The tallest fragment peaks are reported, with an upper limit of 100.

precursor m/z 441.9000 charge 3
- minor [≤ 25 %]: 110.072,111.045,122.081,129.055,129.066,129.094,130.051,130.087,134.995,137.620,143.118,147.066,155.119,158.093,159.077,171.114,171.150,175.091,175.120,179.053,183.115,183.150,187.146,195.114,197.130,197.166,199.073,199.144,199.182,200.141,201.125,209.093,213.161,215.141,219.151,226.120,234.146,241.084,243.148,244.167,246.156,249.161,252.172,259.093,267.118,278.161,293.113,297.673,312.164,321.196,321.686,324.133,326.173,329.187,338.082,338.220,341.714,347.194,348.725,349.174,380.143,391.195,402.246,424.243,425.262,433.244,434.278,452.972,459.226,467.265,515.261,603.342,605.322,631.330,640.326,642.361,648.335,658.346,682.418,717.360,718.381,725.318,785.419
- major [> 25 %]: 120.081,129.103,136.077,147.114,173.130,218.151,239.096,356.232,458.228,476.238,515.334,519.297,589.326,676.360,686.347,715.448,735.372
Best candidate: NKIYESIEEAK
Estimated probability: 99%
Theoretical neutral mass: 1322.6718 Da
Precursor mass error: +4.8 ppm
Bond coverage: 10 of 10
Protein match: Rho-associated protein kinase 2 (ROCK2, O75116)
Location: 719-729
Protein's organism: Homo sapiens
Neutral mass: 1322.678 Da
Order not fixed by the main ion series: none
Identified fragments: 129.103 y1-H2O, 130.087 y1-NH3, 136.077 imm. Y, 147.114 y1, 200.141 y2-H2O, 201.125 y2-NH3, 218.151 y2, 226.120 b2-NH3, 241.084 int EE-H2O, 243.148 b2, 259.093 int EE, 293.113 int YE, 329.187 y3-H2O, 338.220 b3-H2O, 347.194 y3, 356.232 b3, 458.228 y4-H2O, 476.238 y4, 519.297 b4, 589.326 y5, 605.322 y10²⁺, 648.335 b5, 658.346 y6-H2O, 676.360 y6, 717.360 b6-H2O, 735.372 b6

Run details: Organism(s): Homo sapiens. Digestion of the proteins employed trypsin. Frag. method: HCD.